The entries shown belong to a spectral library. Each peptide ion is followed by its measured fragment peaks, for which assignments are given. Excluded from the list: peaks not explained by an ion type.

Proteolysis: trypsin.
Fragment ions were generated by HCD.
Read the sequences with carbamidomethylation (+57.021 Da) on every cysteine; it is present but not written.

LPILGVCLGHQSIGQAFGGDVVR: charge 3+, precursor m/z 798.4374
175.119 12 y1
183.149 61 a2
211.144 80 b2
324.228 56 b3
373.256 18 y3
381.249 10 int(PILG)
409.317 13 a4
437.312 17 b4
480.318 7 int(PILGV)
494.334 5 b5
530.802 5 b10^2+
545.304 7 y5
593.402 5 b6
594.831 8 b11^2+
602.325 39 y6
629.342 12 b12-H2O^2+
638.347 13 b12^2+
731.388 5 y7-H2O
735.876 12 y14^2+
749.394 52 y7
753.433 4 b7
760.735 10 y22^3+
764.386 8 y15^2+
787.429 5 b15^2+
820.431 46 y8
892.434 8 y17-NH3^2+
900.944 27 y17^2+
948.490 17 y9
950.479 14 y18^2+
969.983 6 y19-H2O^2+
970.478 14 y19-NH3^2+
978.988 86 y19^2+
988.485 5 y10-NH3
1005.510 100 y10
1026.523 5 y20-H2O^2+
1027.020 14 y20-NH3^2+
1035.530 84 y20^2+
1060.596 5 b10
1092.072 38 y21^2+
1118.594 25 y11
1140.598 12 y22^2+
1205.625 52 y12
1275.685 5 b12
1316.660 8 y13-NH3
1333.684 26 y13
1470.740 8 y14
1527.762 14 y15
Assignment confidence: 90%

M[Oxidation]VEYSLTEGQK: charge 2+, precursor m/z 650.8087
129.102 5 y1-H2O
136.076 5 imm(Y)
147.113 6 y1
183.113 6 b2-CH4SO
186.087 3 int(GQ)
219.116 100 a2
247.111 42 b2
258.144 3 y2-NH3
275.171 3 y2
312.155 13 b3-CH4SO
332.193 26 y3
358.143 4 b3-H2O
376.154 43 b3
443.225 4 y4-H2O
461.235 15 y4
475.219 4 b4-CH4SO
539.216 5 b4
562.283 25 y5
618.808 16 p-CH4SO^2+
642.295 5 p-NH3^2+
675.367 17 y6
762.399 56 y7
907.452 4 y8-H2O
925.461 76 y8
1036.493 18 y9-H2O
1054.504 100 y9
1153.572 10 y10
Assignment confidence: 99%

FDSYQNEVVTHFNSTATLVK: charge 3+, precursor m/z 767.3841
223.108 42 int(SY-CO)
235.108 62 a2
243.109 7 int(QN)
244.093 16 int(NE)
246.181 26 y2
251.103 11 int(SY)
263.103 100 b2
292.129 13 int(YQ)
332.124 35 b3-H2O
343.161 20 int(NEV)
350.135 52 b3
359.265 12 y3
372.151 10 int(QNE)
379.161 7 int(SYQ)
460.313 13 y4
471.220 7 int(QNEV)
495.188 11 b4-H2O
531.350 7 y5
559.304 22 y10^2+
609.827 24 y11^2+
632.398 7 y6
659.362 31 y12^2+
708.896 34 y13^2+
719.429 14 y7
764.411 10 y14-H2O^2+
773.418 22 y14^2+
821.927 11 y15-NH3^2+
830.439 72 y15^2+
833.472 32 y8
885.463 21 y16-H2O^2+
885.957 66 y16-NH3^2+
894.467 50 y16^2+
975.999 27 y17^2+
980.541 54 y9
1011.006 16 y18-NH3^2+
1019.515 52 y18^2+
1077.028 26 y19^2+
1117.599 44 y10
1218.646 70 y11
1317.714 41 y12
1416.782 16 y13
Assignment confidence: 90%